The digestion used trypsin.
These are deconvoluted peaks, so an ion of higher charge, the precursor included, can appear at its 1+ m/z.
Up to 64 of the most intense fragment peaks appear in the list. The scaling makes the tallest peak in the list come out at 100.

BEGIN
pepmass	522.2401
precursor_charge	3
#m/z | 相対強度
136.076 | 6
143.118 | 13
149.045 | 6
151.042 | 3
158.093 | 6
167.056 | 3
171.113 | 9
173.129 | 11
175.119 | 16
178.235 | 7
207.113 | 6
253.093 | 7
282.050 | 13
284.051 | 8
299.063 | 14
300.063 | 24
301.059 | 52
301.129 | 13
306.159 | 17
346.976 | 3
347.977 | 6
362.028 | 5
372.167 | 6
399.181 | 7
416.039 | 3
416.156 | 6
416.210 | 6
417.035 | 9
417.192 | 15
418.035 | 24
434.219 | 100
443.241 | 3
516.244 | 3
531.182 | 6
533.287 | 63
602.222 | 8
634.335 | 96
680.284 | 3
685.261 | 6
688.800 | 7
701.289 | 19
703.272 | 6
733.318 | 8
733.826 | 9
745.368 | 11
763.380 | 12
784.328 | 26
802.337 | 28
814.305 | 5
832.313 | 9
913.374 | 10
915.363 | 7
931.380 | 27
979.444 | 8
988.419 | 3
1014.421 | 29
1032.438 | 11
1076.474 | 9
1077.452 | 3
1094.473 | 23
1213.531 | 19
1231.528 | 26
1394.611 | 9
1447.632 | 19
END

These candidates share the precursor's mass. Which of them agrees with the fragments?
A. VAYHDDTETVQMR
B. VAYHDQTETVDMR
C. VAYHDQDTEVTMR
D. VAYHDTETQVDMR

A: VAYHDDTETVQMR. A count of matched b and y ions gives 16 for A, 8 for B, 8 for C and 8 for D.

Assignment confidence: 99%
Interpreted peaks:
434.219 y3+
634.335 y5+
533.287 y4+
1014.421 b9-H2O+
802.337 b7+
931.380 b8+
1231.528 y10+
784.328 b7-H2O+
1094.473 y9+
1213.531 y10-H2O+
701.289 b6+
1447.632 y12-H2O+
306.159 y2+
175.119 y1+
417.192 y3-NH3+
143.118 a2+
301.129 internal YH
763.380 y6+
745.368 y6-H2O+
1032.438 b9+
913.374 b8-H2O+
1076.474 y9-H2O+
171.113 b2+
733.826 y12++ isotope
1394.611 y11+
733.318 y12++
979.444 y8+
688.800 y11-H2O++
253.093 internal HD
416.210 y3-H2O+
136.076 imm(Y)
531.182 internal YHDD
158.093 y1-NH3+
372.167 internal AYH
416.156 internal YHD
516.244 parent-H2O+++
1077.452 y9-NH3+